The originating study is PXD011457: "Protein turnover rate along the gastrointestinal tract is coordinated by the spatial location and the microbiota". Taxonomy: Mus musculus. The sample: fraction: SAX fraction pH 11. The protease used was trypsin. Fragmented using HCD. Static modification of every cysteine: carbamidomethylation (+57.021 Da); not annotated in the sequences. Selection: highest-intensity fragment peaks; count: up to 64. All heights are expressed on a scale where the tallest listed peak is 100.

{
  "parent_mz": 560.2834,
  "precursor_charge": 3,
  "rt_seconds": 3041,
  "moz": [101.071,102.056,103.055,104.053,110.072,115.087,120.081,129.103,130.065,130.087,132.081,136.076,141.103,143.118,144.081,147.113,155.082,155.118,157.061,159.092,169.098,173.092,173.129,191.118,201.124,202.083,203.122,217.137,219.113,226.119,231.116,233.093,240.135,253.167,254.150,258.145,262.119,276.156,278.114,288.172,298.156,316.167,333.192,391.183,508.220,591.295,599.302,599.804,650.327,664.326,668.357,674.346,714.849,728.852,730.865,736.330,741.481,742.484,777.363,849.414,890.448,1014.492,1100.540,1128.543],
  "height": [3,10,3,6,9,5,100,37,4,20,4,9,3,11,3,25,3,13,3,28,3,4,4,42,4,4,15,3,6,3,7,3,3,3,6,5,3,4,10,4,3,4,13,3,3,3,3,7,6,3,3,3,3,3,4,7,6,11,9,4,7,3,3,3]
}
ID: AFNSNNEQRTALWK, toss-up, 60%
Identified fragments: 101.071 imm Q | 102.056 imm E | 120.081 imm F | 129.103 y1-18 | 130.087 y1-17 | 147.113 y1 | 155.082 int(TA-18) | 159.092 imm W | 173.092 int(TA) | 191.118 a2 | 202.083 int(NS) | 219.113 b2 | 262.119 int(FN) | 316.167 y2-17 | 333.192 y2 | 730.865 y12^2+
Looks chimeric with: VMIGESIDEK, 2+, precursor 560.78. Ions: 231.116 b2 | 276.156 y2 | 391.183 y3 | 591.295 y5 | 777.363 y7 | 890.448 y8